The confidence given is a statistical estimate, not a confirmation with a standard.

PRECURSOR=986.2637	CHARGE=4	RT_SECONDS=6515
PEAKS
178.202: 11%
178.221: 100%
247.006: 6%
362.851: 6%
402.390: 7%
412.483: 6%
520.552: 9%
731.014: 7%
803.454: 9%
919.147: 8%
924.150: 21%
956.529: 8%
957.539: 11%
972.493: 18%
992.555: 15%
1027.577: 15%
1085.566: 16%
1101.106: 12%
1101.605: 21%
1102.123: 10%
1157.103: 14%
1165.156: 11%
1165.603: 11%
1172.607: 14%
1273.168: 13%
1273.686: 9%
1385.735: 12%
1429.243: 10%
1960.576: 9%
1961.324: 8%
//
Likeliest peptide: LPSGLGC[Carbamidomethyl]STVLSPEGSAQFAAQIFGLSNHLVWSK[GG]LR, probability 60%
Precursor neutral mass: 3941.026 Da
Peaks accounted for:
803.454,y5
924.150,y24^3
956.529,y15^2
972.493,b10
1027.577,y17^2
1085.566,b11
1101.106,y18^2
1101.605,y18^2+i
1172.607,b12
1385.735,y24^2
1429.243,y25^2

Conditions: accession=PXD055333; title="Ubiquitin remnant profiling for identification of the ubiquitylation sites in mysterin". The sample derives from Homo sapiens. Sample conditions: strain: HEK293T; material: cells; genotype: mysterin RING finger and RZ finger mutant (H4014N/H4509A) overexpression; extract: K-ε-GG ubiquitin remnant peptide enrichment. The proteins were cleaved with trypsin. For these measurements the instrument was Orbitrap Fusion Lumos and fragmentation was done by HCD.